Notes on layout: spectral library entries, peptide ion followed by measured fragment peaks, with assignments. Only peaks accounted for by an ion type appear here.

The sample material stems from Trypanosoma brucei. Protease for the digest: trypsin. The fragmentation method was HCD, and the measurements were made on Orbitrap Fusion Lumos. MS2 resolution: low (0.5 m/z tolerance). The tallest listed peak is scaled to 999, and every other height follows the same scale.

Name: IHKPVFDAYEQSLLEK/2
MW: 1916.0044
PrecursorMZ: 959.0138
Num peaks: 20
223.17 240 a2
234.19 293 b2-NH3
251.21 999 b2
258.12 102 y2-H2O
276.24 85 y2
379.25 183 b3
389.28 104 y3
459.29 93 b4-NH3
502.37 82 y4
589.39 119 y5
717.51 128 y6
821.44 74 b14²⁺
833.92 207 y14²⁺
846.56 77 y7
1080.66 169 y9
1195.64 80 y10
1342.72 150 y11
1538.88 798 y13
1539.88 449 y13 isotope
1666.94 111 y14
Confidence in the match: confident

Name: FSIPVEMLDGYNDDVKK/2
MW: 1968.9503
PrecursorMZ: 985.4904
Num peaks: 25
217.14 205 b2-H2O
235.16 352 b2
275.22 287 y2
374.25 238 y3
489.42 249 y4
526.28 193 b5-H2O
604.30 235 y5
701.36 187 y6-NH3
718.47 282 y6
763.53 252 y13²⁺
811.80 716 y14²⁺
938.51 875 y8
939.48 219 y8 isotope
1053.56 589 y9
1054.55 330 y9 isotope
1149.51 186 y10-NH3
1166.63 544 y10
1167.61 210 y10 isotope
1297.67 584 y11
1298.73 298 y11 isotope
1426.72 611 y12
1427.75 416 y12 isotope
1525.87 254 y13
1622.86 999 y14
1623.90 735 y14 isotope
Confidence in the match: confident

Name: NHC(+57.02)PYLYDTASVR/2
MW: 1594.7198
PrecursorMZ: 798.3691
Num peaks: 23
136.10 118 imm. Y
158.07 149 y1-NH3
175.15 273 y1
224.17 114 a2
235.15 362 b2-NH3
252.13 698 b2
395.14 158 b3-NH3
412.16 297 b3
432.30 66 y4
463.24 92 y8²⁺
481.24 85 a4
533.37 259 y5
534.29 89 y5 isotope
648.36 146 y6
655.28 69 b5-NH3
789.55 168 prec-H2O²⁺
811.47 140 y7
924.57 100 y8
1087.57 103 y9
1184.69 999 y10
1185.62 492 y10 isotope
1344.74 343 y11
1345.74 171 y11 isotope
Confidence in the match: confident

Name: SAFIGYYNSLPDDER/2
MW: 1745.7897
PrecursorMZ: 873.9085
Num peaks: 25
159.10 296 b2
175.15 233 y1
304.23 723 y2
306.20 633 b3
419.26 291 y3 or b4
458.29 133 b5-H2O
614.32 148 y5-NH3
631.34 790 y5
632.32 239 y5 isotope
744.43 218 y6
745.38 84 y6 isotope
831.47 270 y7
832.51 135 y7 isotope
865.13 93 prec-H2O²⁺
928.46 109 y8-NH3
945.55 390 y8
946.49 204 y8 isotope
1108.56 590 y9
1109.57 376 y9 isotope
1271.65 287 y10
1272.62 205 y10 isotope
1311.61 106 y11-NH3 or b12-NH3
1328.70 999 y11 or b12
1441.81 143 y12
1442.76 127 y12 isotope
Confidence in the match: confident

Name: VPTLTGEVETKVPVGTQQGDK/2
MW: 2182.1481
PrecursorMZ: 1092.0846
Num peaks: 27
169.06 237 a2
298.17 149 b3
383.27 81 a4
411.29 111 b4
494.35 101 b5-H2O
698.38 193 b7
733.45 202 y7
797.50 106 b8
926.59 113 b9
929.59 999 y9
930.56 248 y9 isotope
1028.59 220 y10
1029.71 113 y10 isotope
1033.77 80 y20-H2O²⁺
1042.55 108 y20²⁺
1083.36 173 prec-H2O²⁺
1155.78 187 b11
1156.71 87 y11
1236.80 95 b12-H2O
1254.77 232 b12
1255.72 169 b12 isotope
1257.70 124 y12
1258.75 79 y12 isotope
1386.83 187 y13
1485.80 156 y14
1671.88 86 y16
1772.97 158 y17
Confidence in the match: confident

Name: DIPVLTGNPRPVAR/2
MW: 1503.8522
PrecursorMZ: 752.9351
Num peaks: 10
158.04 135 y1-NH3
175.09 291 y1
201.11 204 a2
229.17 114 b2
246.16 138 y2
425.30 116 b4
442.27 133 y4
639.02 759 y12²⁺
695.66 999 y13²⁺ or y6
950.51 126 y9-NH3
Confidence in the match: confident